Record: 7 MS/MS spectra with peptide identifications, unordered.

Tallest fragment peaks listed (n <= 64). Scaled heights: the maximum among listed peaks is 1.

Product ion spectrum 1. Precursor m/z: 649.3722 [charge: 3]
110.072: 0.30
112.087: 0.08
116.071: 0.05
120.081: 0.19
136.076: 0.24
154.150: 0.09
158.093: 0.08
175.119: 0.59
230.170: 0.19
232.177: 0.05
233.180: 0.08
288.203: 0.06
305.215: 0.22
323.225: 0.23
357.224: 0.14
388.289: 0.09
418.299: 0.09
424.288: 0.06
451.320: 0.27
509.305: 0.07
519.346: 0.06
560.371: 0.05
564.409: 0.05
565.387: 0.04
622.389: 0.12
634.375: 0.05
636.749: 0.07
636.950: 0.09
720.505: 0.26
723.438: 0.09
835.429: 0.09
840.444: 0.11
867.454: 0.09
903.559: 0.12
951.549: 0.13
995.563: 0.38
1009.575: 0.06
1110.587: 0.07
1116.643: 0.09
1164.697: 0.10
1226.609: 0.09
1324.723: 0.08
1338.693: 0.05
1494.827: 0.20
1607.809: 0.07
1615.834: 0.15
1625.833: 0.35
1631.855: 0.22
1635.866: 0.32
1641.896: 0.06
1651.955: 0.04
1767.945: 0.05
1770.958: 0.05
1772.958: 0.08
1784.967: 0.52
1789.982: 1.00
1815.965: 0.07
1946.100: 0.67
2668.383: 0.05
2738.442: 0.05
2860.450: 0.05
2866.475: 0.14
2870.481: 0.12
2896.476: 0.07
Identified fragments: {"y(1) +R": 175.119, "y(3) +IK(tmtpro)": 720.505, "y(5) +C(cam)D": 995.563, "y(6) +D": 1110.587, "y(8) +TL": 1324.723, "y(10) +GL": 1494.827, "b(2) +(tmtpro)-FG": 509.305, "b(3) +L": 622.389, "b(4) +T": 723.438, "b(6) +LD": 951.549, "b(8) +C(cam)D": 1226.609, "y(1)-NH3": 158.093, "a(1)": 424.288, "precursor": 1946.100, "imm. R-NH3": 112.087, "imm. F": 120.081, "whole tag": 305.215}
What it could be:
1. (tmtpro)-FGLTLDC(cam)DIK(tmtpro)R [0.99]

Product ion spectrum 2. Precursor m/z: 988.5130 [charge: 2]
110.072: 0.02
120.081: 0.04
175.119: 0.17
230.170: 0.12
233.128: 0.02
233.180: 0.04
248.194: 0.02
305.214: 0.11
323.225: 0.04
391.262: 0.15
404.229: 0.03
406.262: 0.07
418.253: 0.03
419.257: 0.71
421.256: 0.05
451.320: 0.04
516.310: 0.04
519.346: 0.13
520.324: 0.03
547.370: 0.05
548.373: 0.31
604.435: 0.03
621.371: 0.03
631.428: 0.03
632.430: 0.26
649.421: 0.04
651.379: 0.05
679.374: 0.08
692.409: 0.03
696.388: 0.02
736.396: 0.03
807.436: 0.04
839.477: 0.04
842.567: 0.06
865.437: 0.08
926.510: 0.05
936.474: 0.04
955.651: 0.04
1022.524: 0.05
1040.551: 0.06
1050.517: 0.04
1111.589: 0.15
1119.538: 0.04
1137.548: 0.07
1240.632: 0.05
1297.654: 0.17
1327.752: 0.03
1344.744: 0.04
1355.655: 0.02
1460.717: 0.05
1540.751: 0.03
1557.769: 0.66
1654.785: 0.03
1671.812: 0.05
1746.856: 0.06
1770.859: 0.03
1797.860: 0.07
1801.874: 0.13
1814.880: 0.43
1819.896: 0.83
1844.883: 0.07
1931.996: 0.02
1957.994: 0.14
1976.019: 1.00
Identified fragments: {"y(1) +R": 175.119, "y(3) +FV": 421.256, "y(4) +V": 520.324, "y(5) +T": 621.371, "y(6) +A": 692.409, "y(7) +F": 839.477, "y(8) +S": 926.510, "y(9) +N": 1040.551, "y(10) +A": 1111.589, "y(11) +E": 1240.632, "y(12) +G": 1297.654, "y(13) +Y": 1460.717, "y(14) +P": 1557.769, "b(1) +(tmtpro)-N": 419.257, "b(2) +P": 516.310, "b(3) +Y": 679.374, "b(4) +G": 736.396, "b(5) +E": 865.437, "b(6) +A": 936.474, "b(7) +N": 1050.517, "b(8) +S": 1137.548, "b(10) +FA": 1355.655, "y(3)-NH3": 404.229, "y(14)-NH3": 1540.751, "b(8)-H2O": 1119.538, "a(1)": 391.262, "a(3)": 651.379, "a(7)": 1022.524, "precursor": 1976.019, "imm. F": 120.081, "whole tag": 305.214}
What it could be:
1. (tmtpro)-NPYGEANSFATVFVR [0.99]

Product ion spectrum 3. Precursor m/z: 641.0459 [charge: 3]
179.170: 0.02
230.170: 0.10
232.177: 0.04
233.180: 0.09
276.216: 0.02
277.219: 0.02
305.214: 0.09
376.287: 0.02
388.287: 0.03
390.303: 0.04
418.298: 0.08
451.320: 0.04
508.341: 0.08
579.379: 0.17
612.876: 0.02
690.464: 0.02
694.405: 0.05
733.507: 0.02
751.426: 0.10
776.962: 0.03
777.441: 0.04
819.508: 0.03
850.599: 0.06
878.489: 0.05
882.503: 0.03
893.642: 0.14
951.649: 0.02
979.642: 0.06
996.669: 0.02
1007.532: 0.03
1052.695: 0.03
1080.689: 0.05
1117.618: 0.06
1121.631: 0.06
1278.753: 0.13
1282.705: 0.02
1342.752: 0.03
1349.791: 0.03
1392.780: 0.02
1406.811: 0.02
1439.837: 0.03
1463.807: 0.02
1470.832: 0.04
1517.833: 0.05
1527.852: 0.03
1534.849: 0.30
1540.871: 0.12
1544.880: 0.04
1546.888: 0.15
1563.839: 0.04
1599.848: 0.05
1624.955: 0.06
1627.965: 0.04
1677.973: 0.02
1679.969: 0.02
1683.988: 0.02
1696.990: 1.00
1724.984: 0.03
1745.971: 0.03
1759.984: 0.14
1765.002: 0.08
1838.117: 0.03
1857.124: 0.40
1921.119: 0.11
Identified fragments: {"y(1) +K(tmtpro)": 451.320, "y(2) +G": 508.341, "y(3) +A": 579.379, "y(4) +D": 694.405, "b(1) +(tmtpro)-L": 418.298, "b(2) +K(tmtpro)": 850.599, "b(3) +E": 979.642, "b(4) +T": 1080.689, "b(6) +M(ox)D": 1342.752, "y(5)-CH4SO": 777.441, "y(6)-CH4SO": 878.489, "y(7)-CH4SO": 1007.532, "y(8)-CH4SO": 1439.837, "b(6)-CH4SO": 1278.753, "b(7)-CH4SO": 1349.791, "b(8)-CH4SO": 1406.811, "a(1)": 390.303, "a(3)": 951.649, "a(4)": 1052.695, "precursor": 1921.119, "whole tag": 305.214}
What it could be:
1. (tmtpro)-LK(tmtpro)ETM(ox)DAGK(tmtpro) [0.90]

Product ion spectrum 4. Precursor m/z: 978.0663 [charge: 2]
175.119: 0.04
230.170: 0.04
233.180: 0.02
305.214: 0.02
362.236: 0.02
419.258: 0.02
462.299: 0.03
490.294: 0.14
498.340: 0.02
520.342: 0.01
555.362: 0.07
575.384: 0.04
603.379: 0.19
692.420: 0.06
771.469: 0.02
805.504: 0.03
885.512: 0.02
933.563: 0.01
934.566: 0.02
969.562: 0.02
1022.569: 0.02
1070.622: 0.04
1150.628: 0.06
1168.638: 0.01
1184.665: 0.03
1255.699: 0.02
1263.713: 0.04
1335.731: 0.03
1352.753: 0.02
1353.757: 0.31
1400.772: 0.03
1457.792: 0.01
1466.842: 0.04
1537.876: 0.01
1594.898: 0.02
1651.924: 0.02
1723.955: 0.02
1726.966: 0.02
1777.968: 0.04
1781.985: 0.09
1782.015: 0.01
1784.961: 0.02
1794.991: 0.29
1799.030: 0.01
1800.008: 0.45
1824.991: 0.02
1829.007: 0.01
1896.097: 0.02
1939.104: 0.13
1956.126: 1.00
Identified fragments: {"y(1) +R": 175.119, "y(4) +PLL": 498.340, "y(5) +G": 555.362, "y(6) +H": 692.420, "y(7) +I": 805.504, "y(8) +Q": 933.563, "y(9) +H": 1070.622, "y(10) +N": 1184.665, "y(11) +A": 1255.699, "y(12) +P": 1352.753, "b(1) +(tmtpro)-G": 362.236, "b(2) +G": 419.258, "b(3) +A": 490.294, "b(4) +L": 603.379, "b(6) +PA": 771.469, "b(7) +N": 885.512, "b(8) +H": 1022.569, "b(9) +Q": 1150.628, "b(10) +I": 1263.713, "b(11) +H": 1400.772, "b(12) +G": 1457.792, "y(12)-NH3": 1335.731, "a(3)": 462.299, "a(4)": 575.384, "precursor-NH3^2+": 969.562, "whole tag": 305.214}
What it could be:
1. (tmtpro)-GGALPANHQIHGPLLR [0.99]

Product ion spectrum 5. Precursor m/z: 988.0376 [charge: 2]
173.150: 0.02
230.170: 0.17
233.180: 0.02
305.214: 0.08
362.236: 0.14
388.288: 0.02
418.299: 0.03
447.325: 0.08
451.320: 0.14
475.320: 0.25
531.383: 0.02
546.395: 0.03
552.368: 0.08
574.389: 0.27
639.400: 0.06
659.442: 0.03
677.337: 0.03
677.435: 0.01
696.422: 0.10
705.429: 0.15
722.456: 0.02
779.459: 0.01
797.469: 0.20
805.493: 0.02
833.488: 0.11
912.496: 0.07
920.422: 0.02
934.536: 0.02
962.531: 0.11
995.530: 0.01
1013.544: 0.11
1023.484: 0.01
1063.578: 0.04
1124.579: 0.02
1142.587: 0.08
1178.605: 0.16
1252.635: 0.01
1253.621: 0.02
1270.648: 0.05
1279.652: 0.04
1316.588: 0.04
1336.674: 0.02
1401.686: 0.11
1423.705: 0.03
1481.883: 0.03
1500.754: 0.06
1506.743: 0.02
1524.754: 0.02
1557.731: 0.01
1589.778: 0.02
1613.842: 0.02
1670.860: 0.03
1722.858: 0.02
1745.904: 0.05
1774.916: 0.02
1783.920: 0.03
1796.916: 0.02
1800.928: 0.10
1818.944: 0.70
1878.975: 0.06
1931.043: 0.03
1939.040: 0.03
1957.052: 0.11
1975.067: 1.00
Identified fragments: {"y(1) +K(tmtpro)": 451.320, "y(2) +T": 552.368, "y(3) +S": 639.400, "y(4) +G": 696.422, "y(5) +T": 797.469, "y(6) +D": 912.496, "y(7) +T": 1013.544, "y(8) +E": 1142.587, "y(9) +Q": 1270.648, "y(10) +M": 1401.686, "y(11) +V": 1500.754, "y(12) +I": 1613.842, "b(1) +(tmtpro)-G": 362.236, "b(2) +I": 475.320, "b(3) +V": 574.389, "b(4) +M": 705.429, "b(5) +Q": 833.488, "b(6) +E": 962.531, "b(7) +T": 1063.578, "b(8) +D": 1178.605, "b(9) +T": 1279.652, "b(10) +G": 1336.674, "b(11) +S": 1423.705, "b(12) +T": 1524.754, "y(5)-H2O": 779.459, "y(7)-H2O": 995.530, "y(8)-H2O": 1124.579, "y(9)-H2O": 1252.635, "y(9)-NH3": 1253.621, "b(12)-H2O": 1506.743, "a(2)": 447.325, "a(3)": 546.395, "a(4)": 677.435, "a(5)": 805.493, "a(6)": 934.536, "precursor": 1975.067, "whole tag": 305.214}
What it could be:
1. (tmtpro)-GIVMQETDTGSTK(tmtpro) [0.99]

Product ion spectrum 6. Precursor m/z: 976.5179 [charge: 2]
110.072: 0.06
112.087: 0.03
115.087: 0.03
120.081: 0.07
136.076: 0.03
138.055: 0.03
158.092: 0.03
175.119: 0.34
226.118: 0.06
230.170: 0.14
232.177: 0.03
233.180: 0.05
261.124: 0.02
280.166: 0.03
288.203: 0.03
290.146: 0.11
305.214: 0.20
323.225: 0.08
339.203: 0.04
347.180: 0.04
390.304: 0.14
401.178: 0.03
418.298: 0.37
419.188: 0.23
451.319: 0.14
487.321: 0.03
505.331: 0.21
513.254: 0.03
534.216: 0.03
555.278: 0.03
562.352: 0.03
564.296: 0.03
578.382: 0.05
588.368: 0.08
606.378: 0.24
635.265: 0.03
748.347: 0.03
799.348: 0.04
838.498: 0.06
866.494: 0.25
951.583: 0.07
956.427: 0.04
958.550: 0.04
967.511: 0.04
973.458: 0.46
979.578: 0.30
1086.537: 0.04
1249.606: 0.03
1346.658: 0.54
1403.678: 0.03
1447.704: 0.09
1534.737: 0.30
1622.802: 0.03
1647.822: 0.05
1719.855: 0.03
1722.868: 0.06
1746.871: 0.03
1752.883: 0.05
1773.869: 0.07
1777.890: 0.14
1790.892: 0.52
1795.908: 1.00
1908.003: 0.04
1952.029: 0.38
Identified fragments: {"y(1) +R": 175.119, "y(2) +D": 290.146, "y(3) +E": 419.188, "y(4) +D": 534.216, "y(5) +T": 635.265, "y(6) +L": 748.347, "y(8) +PQ": 973.458, "y(9) +I": 1086.537, "y(10) +Y": 1249.606, "y(11) +P": 1346.658, "y(12) +T": 1447.704, "y(13) +S": 1534.737, "b(1) +(tmtpro)-L": 418.298, "b(2) +S": 505.331, "b(3) +T": 606.378, "b(5) +PY": 866.494, "b(6) +I": 979.578, "y(1)-NH3": 158.092, "y(3)-H2O": 401.178, "y(8)-NH3": 956.427, "b(2)-H2O": 487.321, "b(3)-H2O": 588.368, "a(1)": 390.304, "a(3)": 578.382, "a(5)": 838.498, "a(6)": 951.583, "precursor-H2O^2+": 967.511, "precursor": 1952.029, "int. PQ": 226.118, "int. PY": 261.124, "int. IPQ": 339.203, "int. PQLTD": 555.278, "imm. R-NH3": 112.087, "imm. Y": 136.076, "whole tag": 305.214}
What it could be:
1. (tmtpro)-LSTPYIPQLTDEDR [0.99]

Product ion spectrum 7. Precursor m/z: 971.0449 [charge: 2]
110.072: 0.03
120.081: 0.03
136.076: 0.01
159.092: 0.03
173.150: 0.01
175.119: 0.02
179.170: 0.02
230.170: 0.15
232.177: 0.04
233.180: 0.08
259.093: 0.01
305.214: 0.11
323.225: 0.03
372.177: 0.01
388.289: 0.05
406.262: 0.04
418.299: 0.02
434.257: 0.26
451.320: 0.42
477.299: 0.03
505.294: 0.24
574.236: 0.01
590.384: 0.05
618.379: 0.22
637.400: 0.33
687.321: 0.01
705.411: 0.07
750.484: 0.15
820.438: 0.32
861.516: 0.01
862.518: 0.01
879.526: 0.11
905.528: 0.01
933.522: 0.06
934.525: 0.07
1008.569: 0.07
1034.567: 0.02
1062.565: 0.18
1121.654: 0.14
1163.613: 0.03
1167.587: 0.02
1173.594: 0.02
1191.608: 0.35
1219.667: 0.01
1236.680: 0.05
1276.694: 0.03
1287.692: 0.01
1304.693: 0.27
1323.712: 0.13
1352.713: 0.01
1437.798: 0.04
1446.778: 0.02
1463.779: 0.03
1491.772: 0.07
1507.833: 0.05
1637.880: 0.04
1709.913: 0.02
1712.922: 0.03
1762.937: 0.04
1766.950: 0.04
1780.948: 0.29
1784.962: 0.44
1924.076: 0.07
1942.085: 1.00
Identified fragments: {"y(1) +K(tmtpro)": 451.320, "y(2) +W": 637.400, "y(3) +L": 750.484, "y(4) +E": 879.526, "y(5) +E": 1008.569, "y(6) +L": 1121.654, "y(7) +D": 1236.680, "y(8) +S": 1323.712, "y(10) +AI": 1507.833, "b(1) +(tmtpro)-E": 434.257, "b(2) +A": 505.294, "b(3) +I": 618.379, "b(4) +S": 705.411, "b(5) +D": 820.438, "b(6) +L": 933.522, "b(7) +E": 1062.565, "b(8) +E": 1191.608, "b(9) +L": 1304.693, "y(4)-H2O": 861.516, "b(8)-H2O": 1173.594, "a(1)": 406.262, "a(2)": 477.299, "a(3)": 590.384, "a(6)": 905.528, "a(7)": 1034.567, "a(8)": 1163.613, "a(9)": 1276.694, "int. EE": 259.093, "int. LEE": 372.177, "imm. W": 159.092, "whole tag": 305.214, "y(4)-H2O isotope": 862.518}
What it could be:
1. (tmtpro)-EAISDLEELWK(tmtpro) [0.99]

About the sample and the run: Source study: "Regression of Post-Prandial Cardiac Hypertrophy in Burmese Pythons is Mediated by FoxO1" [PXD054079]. The sample was taken from Python bivittatus. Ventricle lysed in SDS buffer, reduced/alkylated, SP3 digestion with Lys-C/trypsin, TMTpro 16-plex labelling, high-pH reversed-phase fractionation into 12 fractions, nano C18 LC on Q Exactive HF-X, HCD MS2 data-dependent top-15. Enzymatic digestion was performed using trypsin. Mass spectrometer: Q Exactive HF-X. Peaks come from MaxQuant's processed lists, in which most multiply charged fragments are given as 1+.